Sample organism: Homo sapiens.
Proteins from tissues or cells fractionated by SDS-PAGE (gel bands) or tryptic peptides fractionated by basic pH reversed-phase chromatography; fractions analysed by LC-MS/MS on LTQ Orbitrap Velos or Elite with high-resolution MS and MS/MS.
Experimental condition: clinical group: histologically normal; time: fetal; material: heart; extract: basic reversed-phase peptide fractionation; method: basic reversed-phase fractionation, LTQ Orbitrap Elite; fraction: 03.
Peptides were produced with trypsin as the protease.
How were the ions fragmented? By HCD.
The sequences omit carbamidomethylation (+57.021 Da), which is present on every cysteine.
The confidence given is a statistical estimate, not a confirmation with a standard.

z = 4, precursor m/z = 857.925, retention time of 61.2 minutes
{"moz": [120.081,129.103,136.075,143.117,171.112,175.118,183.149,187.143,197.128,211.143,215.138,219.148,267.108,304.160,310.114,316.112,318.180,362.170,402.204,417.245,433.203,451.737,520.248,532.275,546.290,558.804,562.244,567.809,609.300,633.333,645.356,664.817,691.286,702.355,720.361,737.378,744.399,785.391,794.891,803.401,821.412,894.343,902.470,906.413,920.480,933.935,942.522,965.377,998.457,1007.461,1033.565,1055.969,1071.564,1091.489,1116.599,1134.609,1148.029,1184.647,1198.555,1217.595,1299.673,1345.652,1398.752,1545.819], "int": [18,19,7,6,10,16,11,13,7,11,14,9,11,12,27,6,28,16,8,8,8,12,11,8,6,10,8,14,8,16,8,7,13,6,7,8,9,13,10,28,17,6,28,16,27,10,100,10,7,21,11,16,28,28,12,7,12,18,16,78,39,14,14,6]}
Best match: [Carbamyl]-EHPILSTVITIADEYDDKQPLTSKEEEER [secure]
Monoisotopic mass: 3427.6631 Da
Explained intensity: 61%
Bonds covered: 23 of 28
Species: Homo sapiens
Observed mass: 3427.671 Da
Order not fixed by the main ion series: E1-H2, P3-I4, Y15-D16, P20-L21, S23-K24
Ions assigned:
Imm-Y 136.075
y1 175.118
internal PI-CO 183.149
internal IT-CO 187.143
internal IT-H2O 197.128
internal PI 211.143
internal IT 215.138
y2 304.160
b2 310.114
internal ADE 316.112
b7-H2O²⁺ 402.204
y3 433.203
b8-H2O²⁺ 451.737
b4 520.248
b10-H2O²⁺ 558.804
y4 562.244
b10²⁺ 567.809
y10²⁺ 609.300
b5 633.333
y11-NH3²⁺ 664.817
y5 691.286
b6-H2O 702.355
b6 720.361
y12²⁺ 737.378
y13²⁺ 794.891
b7-H2O 803.401
b7 821.412
b8-H2O 902.470
y7 906.413
b8 920.480
y15²⁺ 933.935
y16²⁺ 998.457
y8 1007.461
b9 1033.565
y17²⁺ 1055.969
y18²⁺ 1091.489
b10-H2O 1116.599
b10 1134.609
y19²⁺ 1148.029
y20²⁺ 1198.555
y10 1217.595
y11 1345.652